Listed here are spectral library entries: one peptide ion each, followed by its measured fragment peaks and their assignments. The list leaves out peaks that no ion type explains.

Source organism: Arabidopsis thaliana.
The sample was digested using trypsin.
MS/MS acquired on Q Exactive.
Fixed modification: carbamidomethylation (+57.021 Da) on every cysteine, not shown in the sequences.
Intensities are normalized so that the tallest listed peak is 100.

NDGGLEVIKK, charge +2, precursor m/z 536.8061
129.103,100 = y1-H2O
130.087,39 = y1-NH3
147.114,92 = y1
202.083,22 = a2
213.051,9 = b2-NH3
230.078,34 = b2
275.209,29 = y2
388.292,13 = y3
422.270,11 = y8^2
479.784,8 = y9^2
487.363,11 = y4
598.393,5 = y5-H2O
616.405,23 = y5
729.487,5 = y6
786.511,10 = y7
843.536,46 = y8
958.556,14 = y9
Probability correct: 99%

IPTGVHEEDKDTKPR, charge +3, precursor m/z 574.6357
171.114,19 = internal PT-CO
175.120,24 = y1
183.150,6 = a2
199.109,7 = internal PT
272.173,19 = y2
308.678,7 = y5^2
372.723,9 = y6^2
492.259,6 = internal PTGVH
501.315,43 = y4
536.941,100 = y14^3
616.346,19 = y5
627.810,45 = y10^2
705.859,39 = y12^2
744.445,19 = y6
747.371,9 = y13-H2O^2
756.384,75 = y13^2
795.903,9 = y14-H2O^2
804.906,65 = y14^2
988.509,9 = y8
1117.540,16 = y9
1254.602,9 = y10
Probability correct: 99%

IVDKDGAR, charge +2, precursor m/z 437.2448
158.093,7 = y1-NH3
175.120,58 = y1
185.166,60 = a2
213.160,11 = b2
244.129,5 = internal DK
265.140,3 = y5-NH3^2
273.653,4 = y5^2
303.180,47 = y3
331.167,14 = y6^2
380.703,24 = y7^2
418.208,20 = y4
546.303,36 = y5
644.306,5 = y6-NH3
661.330,100 = y6
760.399,30 = y7
Probability correct: 99%

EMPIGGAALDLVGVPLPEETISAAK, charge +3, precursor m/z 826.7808
129.103,7 = y1-H2O
183.150,37 = internal PI-CO
211.145,16 = internal PI
233.097,11 = a2
261.092,8 = b2
356.146,10 = internal PEE
376.223,9 = y4
473.251,29 = y9^2
590.353,6 = y6
638.299,6 = b7-H2O
657.313,6 = internal PEETIS
719.402,9 = y7
727.349,8 = b8
840.429,6 = b9
848.437,7 = y8
945.494,70 = y9
955.457,17 = b10
1068.547,8 = b11
1155.632,100 = y11
1224.626,7 = b13
1311.728,12 = y13
Probability correct: 99%

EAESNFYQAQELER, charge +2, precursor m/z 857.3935
120.081,9 = immonium F
136.076,8 = immonium Y
173.093,16 = a2
175.120,27 = y1
183.077,19 = b2-H2O
199.072,14 = internal ES-H2O
201.088,20 = b2
202.084,9 = internal SN
217.083,7 = internal ES
304.163,11 = y2
312.120,16 = b3-H2O
330.131,6 = b3
349.153,7 = internal SNF
399.152,7 = b4-H2O
417.248,15 = y3
513.202,9 = b5-H2O
514.183,8 = b5-NH3
546.292,17 = y4
660.265,21 = b6-H2O
674.349,26 = y5
745.388,63 = y6
855.432,8 = y7-H2O
873.447,64 = y7
1036.511,100 = y8
1183.579,42 = y9
1297.622,22 = y10
1384.658,28 = y11
Probability correct: 99%